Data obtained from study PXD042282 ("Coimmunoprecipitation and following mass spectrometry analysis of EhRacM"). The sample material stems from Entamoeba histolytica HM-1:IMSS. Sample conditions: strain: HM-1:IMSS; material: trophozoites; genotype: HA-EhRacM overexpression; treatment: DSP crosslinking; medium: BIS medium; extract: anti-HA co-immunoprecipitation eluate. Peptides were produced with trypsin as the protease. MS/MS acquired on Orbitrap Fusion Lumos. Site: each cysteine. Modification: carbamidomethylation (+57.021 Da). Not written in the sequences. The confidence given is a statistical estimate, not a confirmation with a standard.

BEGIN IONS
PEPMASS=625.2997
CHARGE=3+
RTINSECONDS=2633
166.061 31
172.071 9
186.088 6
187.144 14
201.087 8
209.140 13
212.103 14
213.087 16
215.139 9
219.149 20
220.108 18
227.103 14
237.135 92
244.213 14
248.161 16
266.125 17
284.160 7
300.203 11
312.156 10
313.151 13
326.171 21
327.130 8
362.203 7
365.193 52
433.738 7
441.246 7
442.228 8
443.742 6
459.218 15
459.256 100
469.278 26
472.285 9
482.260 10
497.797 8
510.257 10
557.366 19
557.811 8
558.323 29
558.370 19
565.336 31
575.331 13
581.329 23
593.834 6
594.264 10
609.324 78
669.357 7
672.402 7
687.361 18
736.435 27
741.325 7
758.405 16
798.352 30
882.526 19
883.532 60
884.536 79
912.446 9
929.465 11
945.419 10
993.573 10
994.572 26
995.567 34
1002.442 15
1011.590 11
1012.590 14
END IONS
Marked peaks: 248.161 y2+, 362.203 y3+, 459.256 y4+, 558.323 y5+, 687.361 y6+, 758.405 y7+, 929.465 y9+, 741.325 b7+, 798.352 b8+, 945.419 b9+, 1002.442 b10+, 594.264 b12++, 441.246 y4-H2O+, 442.228 y4-NH3+, 669.357 y6-H2O+, 912.446 y9-NH3+, 219.149 a2+, 313.151 int(PNT), 326.171 int(EVP)
Plausible peptides:
* FVGHGQDGFGNAEVPNTK [very high]
Monoisotopic mass: 1872.8755 Da
Matched intensity: 27%
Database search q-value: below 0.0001
Residues whose order the peaks leave open: F1-D7, T17-K18